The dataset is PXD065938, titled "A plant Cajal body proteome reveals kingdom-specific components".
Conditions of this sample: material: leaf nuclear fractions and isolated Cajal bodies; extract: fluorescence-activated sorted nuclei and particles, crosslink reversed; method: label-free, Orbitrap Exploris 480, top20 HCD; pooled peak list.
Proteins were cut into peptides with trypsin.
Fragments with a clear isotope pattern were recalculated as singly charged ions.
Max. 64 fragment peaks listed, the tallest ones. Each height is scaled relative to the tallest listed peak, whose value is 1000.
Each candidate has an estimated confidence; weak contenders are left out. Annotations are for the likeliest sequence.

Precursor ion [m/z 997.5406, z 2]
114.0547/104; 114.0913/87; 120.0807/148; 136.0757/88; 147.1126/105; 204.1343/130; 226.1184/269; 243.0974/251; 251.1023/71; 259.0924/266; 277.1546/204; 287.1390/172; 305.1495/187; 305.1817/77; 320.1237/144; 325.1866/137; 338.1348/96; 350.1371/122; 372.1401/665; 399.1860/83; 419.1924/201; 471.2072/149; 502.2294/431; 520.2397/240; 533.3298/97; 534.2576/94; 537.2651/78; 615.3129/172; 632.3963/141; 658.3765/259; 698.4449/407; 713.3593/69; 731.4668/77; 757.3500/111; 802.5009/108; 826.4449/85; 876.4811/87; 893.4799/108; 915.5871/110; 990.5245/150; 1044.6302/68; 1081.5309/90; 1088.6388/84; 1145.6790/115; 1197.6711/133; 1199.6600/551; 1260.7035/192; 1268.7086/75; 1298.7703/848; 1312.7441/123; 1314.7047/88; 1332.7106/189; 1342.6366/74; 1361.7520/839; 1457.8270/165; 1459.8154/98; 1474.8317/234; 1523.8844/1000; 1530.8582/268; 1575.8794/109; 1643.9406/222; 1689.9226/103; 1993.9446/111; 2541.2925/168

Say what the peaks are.
y1 147.1126 | y6 698.4449 | y9 1088.6388 | y11 1298.7703 | y13 1523.8844 | b1 114.0547 | b2 243.0974 | b3 372.1401 | b4 471.2072 | VPQ internal 325.1866 | PQPLNY internal 713.3593 | imm(Y) 136.0757

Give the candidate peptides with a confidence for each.
* [+42.0106]-AEEVPQPLNYIPEVILK (90%)

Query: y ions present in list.
y1, y6, y9, y11 and y13.

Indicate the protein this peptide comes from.
60S ribosomal protein L7-1 (LOC107764206, A0A1S3XE32, Nicotiana tabacum), residues 2 to 18.